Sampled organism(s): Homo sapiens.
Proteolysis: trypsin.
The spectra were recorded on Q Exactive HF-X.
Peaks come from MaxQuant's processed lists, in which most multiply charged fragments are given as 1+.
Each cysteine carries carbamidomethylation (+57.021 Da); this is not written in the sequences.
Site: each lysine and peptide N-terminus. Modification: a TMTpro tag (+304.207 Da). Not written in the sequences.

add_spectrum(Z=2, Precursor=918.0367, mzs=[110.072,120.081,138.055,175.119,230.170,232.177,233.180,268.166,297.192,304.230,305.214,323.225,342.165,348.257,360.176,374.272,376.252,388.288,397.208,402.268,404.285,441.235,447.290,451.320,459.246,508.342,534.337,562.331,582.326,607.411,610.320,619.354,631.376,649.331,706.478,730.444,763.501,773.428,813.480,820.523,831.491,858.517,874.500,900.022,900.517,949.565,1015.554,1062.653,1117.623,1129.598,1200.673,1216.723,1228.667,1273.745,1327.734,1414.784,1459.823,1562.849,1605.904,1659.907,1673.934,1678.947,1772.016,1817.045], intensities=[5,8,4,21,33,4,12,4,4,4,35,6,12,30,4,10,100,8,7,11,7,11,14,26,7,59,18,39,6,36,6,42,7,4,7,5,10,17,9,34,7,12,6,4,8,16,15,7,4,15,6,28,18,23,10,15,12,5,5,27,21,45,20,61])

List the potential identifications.
1) AWGPGLEGGVVGK, very high, 99%

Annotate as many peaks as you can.
| m/z | ion |
|---|---|
| 268.166 | PGL internal |
| 305.214 | tag ion |
| 348.257 | a1 |
| 376.252 | b1 |
| 397.208 | PGLE internal |
| 451.320 | y1 |
| 508.342 | y2 |
| 534.337 | a2 |
| 562.331 | b2 |
| 607.411 | y3 |
| 619.354 | b3 |
| 706.478 | y4 |
| 763.501 | y5 |
| 773.428 | b5 |
| 820.523 | y6 |
| 949.565 | y7 |
| 1015.554 | b7 |
| 1062.653 | y8 |
| 1129.598 | b9 |
| 1200.673 | a10 |
| 1216.723 | y10 |
| 1228.667 | b10 |
| 1273.745 | y11 |
| 1327.734 | b11 |
| 1459.823 | y12 |

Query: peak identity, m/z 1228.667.
m/z 1228.667 is assigned as b10, that is, the first 10 residues (AWGPGLEGGV), charge 1+.

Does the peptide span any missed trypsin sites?
No, none.

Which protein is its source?
Filamin-A (FLNA, P21333), residues 581 to 593.